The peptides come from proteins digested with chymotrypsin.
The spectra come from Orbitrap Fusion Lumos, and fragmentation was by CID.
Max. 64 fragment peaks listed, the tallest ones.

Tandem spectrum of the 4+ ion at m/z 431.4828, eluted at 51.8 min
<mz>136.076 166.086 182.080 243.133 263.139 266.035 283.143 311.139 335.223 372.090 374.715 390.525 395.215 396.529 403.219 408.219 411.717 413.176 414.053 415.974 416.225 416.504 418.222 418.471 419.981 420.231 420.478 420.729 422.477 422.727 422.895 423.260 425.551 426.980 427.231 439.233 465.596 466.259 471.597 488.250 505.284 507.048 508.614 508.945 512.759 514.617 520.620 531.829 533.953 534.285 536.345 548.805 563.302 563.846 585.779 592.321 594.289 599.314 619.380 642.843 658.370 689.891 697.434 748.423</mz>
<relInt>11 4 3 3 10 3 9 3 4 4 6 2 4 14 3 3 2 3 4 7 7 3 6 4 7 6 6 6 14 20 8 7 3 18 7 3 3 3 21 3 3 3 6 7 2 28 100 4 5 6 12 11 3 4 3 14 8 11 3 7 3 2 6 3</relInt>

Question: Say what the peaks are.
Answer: {"520.620": "y13^3", "514.617": "b13^3", "471.597": "y12^3", "426.980": "precursor-H2O^4", "396.529": "b10^3", "592.321": "y10^2", "536.345": "y4", "136.076": "immonium Y", "548.805": "y9^2", "283.143": "a2", "594.289": "b10^2", "423.260": "y3", "642.843": "y11^2", "427.231": "precursor-H2O^4 13C", "374.715": "y6^2", "395.215": "y10^3", "182.080": "y1", "585.779": "b10-NH3^2", "311.139": "b2", "439.233": "b3", "488.250": "b8^2", "748.423": "y6"}

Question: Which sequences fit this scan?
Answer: YFKTSGKYPDIKLY 99%

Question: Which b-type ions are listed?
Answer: b2, b3, b8, b10 and b13.

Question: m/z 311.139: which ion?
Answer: At m/z 311.139: b2, corresponding to the first 2 residues (YF), charge 1+.